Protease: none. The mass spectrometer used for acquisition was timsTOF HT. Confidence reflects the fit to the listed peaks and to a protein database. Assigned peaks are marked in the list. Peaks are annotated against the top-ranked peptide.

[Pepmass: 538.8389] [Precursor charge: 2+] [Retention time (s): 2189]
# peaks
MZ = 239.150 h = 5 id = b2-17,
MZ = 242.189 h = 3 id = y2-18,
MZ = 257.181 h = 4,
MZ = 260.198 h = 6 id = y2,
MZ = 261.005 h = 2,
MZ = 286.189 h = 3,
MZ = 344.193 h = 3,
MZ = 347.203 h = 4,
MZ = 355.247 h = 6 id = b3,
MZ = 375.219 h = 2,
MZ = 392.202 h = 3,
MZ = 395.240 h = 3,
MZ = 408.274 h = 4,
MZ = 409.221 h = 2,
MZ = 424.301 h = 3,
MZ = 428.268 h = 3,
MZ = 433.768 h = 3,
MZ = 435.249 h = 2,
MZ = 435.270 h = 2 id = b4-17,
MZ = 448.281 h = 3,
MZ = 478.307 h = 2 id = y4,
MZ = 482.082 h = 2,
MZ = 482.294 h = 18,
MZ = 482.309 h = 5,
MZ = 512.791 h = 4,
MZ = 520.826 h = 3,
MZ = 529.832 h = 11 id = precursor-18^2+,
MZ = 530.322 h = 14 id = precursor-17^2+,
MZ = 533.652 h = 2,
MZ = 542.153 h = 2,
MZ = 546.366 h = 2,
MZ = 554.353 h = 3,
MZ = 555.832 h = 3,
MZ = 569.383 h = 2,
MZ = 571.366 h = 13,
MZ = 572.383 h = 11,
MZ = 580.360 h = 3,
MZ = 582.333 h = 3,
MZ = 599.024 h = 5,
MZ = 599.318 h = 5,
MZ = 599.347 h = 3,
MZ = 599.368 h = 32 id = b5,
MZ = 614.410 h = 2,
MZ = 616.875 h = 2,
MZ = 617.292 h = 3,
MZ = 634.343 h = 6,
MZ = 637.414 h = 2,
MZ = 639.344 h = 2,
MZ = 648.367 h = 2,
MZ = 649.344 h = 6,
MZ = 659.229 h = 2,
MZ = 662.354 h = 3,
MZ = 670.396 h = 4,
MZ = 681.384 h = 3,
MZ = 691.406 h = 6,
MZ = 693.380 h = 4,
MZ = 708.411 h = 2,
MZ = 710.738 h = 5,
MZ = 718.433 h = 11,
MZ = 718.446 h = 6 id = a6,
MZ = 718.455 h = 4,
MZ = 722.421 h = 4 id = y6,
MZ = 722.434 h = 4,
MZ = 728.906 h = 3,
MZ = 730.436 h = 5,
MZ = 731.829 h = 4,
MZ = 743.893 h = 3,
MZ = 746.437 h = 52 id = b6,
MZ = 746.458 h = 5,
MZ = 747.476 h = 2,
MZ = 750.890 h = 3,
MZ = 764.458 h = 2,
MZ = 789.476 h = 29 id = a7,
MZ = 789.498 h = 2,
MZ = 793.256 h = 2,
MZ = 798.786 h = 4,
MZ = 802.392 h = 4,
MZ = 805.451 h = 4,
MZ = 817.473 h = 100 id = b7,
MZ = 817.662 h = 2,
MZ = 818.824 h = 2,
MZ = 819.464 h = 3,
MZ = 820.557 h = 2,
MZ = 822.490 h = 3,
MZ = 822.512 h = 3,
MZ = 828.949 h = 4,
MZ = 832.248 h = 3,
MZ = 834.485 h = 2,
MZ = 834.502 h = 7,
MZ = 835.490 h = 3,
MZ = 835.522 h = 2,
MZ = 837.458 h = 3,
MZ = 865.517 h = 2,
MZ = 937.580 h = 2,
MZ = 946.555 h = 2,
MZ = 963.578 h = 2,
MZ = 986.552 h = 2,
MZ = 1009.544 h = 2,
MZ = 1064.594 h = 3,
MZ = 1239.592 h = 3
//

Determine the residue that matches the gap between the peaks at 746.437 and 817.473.
The residue mass of alanine (A) is 71.037, which matches the gap of 71.036.

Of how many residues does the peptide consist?
The peptide has 9 residues.

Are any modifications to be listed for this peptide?
No modification to report.

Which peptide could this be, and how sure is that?
VRVPFFAKL
Posterior probability: 90%

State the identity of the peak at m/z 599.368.
m/z 599.368 corresponds to b5, i.e. the first 5 residues (VRVPF), charge 1+.

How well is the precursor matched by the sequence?
The deviation from the calculated m/z of 538.8344 is +8.4 ppm.

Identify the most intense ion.
The peak at m/z 817.473 is b7: the first 7 residues (VRVPFFA), charge 1+.

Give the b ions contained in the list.
b3, b5, b6 and b7.